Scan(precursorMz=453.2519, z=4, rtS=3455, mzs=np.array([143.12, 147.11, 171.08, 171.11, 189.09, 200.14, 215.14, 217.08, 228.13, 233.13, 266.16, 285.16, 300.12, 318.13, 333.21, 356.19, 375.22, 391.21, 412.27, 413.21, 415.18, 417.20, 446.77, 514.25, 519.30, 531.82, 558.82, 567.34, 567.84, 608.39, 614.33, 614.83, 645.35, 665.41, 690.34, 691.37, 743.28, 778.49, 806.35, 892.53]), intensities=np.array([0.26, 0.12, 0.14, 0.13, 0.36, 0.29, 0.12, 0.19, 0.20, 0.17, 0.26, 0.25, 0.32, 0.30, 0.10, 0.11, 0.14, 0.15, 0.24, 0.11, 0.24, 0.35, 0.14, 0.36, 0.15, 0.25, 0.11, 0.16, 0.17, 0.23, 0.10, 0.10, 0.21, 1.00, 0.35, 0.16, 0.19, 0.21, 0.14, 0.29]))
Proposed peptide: TSEVPYAGINIGPVHKK [99%]
Modifications: none
Molecular formula: C82H132N22O24
Observed mass: 1808.978 Da
Order taken from the database: T1-S2, G8-I9, P13-V14, H15-K16
Labelled peaks: internal-GI-CO (143.12) | y1 (147.11) | b2-H2O (171.08) | internal-GI (171.11) | b2 (189.09) | internal-IN-CO (200.14) | internal-SE (217.08) | internal-IN (228.13) | internal-HK (266.16) | internal-GIN (285.16) | b3-H2O (300.12) | b3 (318.13) | y6²⁺ (333.21) | internal-AGIN (356.19) | internal-GPVH (391.21) | y3 (412.27) | b4 (417.20) | y8²⁺ (446.77) | b5 (514.25) | y10²⁺ (531.82) | y11²⁺ (567.34) | y11²⁺ 13C (567.84) | y5 (608.39) | y6 (665.41) | y7 (778.49) | y8 (892.53)

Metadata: Taxonomy: Rattus norvegicus. The digest was prepared with trypsin. Instrument and fragmentation method: Q Exactive, HCD.